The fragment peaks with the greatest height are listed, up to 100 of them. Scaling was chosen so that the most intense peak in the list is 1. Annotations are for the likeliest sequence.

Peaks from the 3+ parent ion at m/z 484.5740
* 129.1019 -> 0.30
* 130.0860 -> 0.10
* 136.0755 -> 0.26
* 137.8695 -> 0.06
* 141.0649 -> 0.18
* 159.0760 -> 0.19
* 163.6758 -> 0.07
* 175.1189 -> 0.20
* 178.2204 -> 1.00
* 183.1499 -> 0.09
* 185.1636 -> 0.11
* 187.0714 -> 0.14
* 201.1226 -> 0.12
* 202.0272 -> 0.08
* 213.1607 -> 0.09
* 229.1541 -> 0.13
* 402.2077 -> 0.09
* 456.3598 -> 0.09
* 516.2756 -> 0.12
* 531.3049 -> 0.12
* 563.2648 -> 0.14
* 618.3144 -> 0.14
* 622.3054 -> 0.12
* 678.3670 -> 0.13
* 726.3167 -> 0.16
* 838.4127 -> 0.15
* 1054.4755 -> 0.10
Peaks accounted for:
175.1189  y1
531.3049  y3
678.3670  y4
187.0714  b2
159.0760  a2
Match: GELVTNC[Carbamidomethyl]FK[GG]NR, confident
Mods: carbamidomethylation on C7 and a diglycine remnant of ubiquitin on K9
Elemental formula: C60H98N20O20S
Mass error: +1.0 ppm
Matched intensity: 17%
Backbone bonds with an ion: 4 of 10
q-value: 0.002
Source protein: Cullin-1 (CUL1, Q13616)
Residues: 588-598
Taxon: Homo sapiens
Precursor neutral mass: 1450.700 Da

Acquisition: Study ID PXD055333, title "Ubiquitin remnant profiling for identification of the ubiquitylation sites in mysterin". Derived from Homo sapiens. Sample conditions: strain: HEK293T; material: cells; genotype: mysterin wild type overexpression; extract: K-ε-GG ubiquitin remnant peptide enrichment. Protein cleavage by trypsin. MS instrument: Orbitrap Fusion Lumos | fragmentation: HCD.